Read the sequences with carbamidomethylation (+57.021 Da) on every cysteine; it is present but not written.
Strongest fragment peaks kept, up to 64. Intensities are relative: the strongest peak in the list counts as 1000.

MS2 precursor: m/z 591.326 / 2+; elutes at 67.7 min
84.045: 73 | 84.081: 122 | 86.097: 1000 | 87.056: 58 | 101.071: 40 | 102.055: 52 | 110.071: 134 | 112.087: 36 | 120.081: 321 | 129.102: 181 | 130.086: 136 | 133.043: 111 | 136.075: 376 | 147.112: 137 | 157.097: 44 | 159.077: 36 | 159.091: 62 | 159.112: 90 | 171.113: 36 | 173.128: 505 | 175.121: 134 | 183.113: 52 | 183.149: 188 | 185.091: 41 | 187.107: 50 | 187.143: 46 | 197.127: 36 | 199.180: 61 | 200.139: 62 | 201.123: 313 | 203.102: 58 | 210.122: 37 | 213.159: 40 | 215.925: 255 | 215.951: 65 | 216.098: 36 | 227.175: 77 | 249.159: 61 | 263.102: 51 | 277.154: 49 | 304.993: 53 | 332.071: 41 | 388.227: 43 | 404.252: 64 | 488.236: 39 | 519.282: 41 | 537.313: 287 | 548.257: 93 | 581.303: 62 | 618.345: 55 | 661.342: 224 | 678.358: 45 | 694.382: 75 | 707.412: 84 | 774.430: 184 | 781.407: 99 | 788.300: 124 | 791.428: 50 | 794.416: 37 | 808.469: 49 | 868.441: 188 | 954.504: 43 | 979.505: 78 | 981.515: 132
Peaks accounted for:
  84.081 imm(K-NH3)
  86.097 imm(L/I)
  129.102 y1-H2O
  130.086 y1-NH3
  136.075 imm(Y)
  147.112 y1
  157.097 internal-GV
  159.077 internal-TG
  173.128 a2
  183.113 b2-H2O
  199.180 internal-LL-CO
  201.123 b2
  227.175 internal-LL
  404.252 y4
  519.282 y5
  618.345 y6
  781.407 y7
  868.441 y8
  981.515 y9
Peptide call: SLLSYVDTGVK, firm, 99%
Chemical formula: C53H88N12O18
Matched intensity: 49%
Cleavages seen: 7 of 10
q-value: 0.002
Neutral mass: 1180.637 Da
Order not fixed by the main ion series: S1-L2, T8-V10

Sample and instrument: Proteolysis was carried out with trypsin. Mass spectrometer Q Exactive HF-X, fragmentation HCD.